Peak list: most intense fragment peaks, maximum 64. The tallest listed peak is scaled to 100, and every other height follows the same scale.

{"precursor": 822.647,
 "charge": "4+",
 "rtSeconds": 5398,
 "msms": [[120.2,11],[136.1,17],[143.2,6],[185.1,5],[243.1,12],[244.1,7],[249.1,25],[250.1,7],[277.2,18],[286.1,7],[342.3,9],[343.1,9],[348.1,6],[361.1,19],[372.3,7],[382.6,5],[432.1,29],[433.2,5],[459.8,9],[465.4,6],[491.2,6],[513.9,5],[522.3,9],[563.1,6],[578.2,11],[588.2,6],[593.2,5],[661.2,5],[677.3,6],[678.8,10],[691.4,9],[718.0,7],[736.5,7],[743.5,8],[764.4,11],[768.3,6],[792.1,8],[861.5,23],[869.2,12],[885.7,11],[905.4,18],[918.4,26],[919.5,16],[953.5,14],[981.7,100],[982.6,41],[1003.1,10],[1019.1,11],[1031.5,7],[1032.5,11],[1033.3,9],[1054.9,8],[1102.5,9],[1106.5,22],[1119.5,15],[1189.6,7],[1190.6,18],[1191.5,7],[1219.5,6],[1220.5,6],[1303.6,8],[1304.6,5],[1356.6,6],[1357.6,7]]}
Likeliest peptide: IYAEDPDNNFM(+15.99)PGAGPLLHLSTPPSDVFTR (prob. 90%)
PTMs: oxidation on M11
Formula: C147H219N37O47S
Bonds covered: 11 of 29
Order not shown by the fragments: I1-Y2, E4-N9, P12-A14, G15-P16, S21-D26, V27-R30
Peak assignments: 522.3 -> y4+, 1106.5 -> y10+, 1219.5 -> y11+ +L, 1356.6 -> y12+ +H, 678.8 -> y12++, 792.1 -> y14++ +LL, 869.2 -> y16++ +GP, 981.7 -> y19++ +PGA, 1054.9 -> y20++ +M(+15.99), 277.2 -> b2+ +IY, 348.1 -> b3+ +A, 1032.5 -> b9+, 249.1 -> a2+, 459.8 -> y8++ or b8++, 918.4 -> y8+ or b8+, 120.2 -> F immonium, 136.1 -> Y immonium, 1033.3 -> b9+ isotope

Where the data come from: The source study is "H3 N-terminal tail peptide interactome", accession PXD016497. Sample source (organism): Xenopus laevis. Sample details: material: egg extract; extract: biotinylated H3.3 N-terminal tail peptide pull-down, streptavidin beads. The protease here was trypsin. Fragmentation was carried out by HCD, with Orbitrap Fusion as the instrument. Fragment tolerance: 0.5 m/z.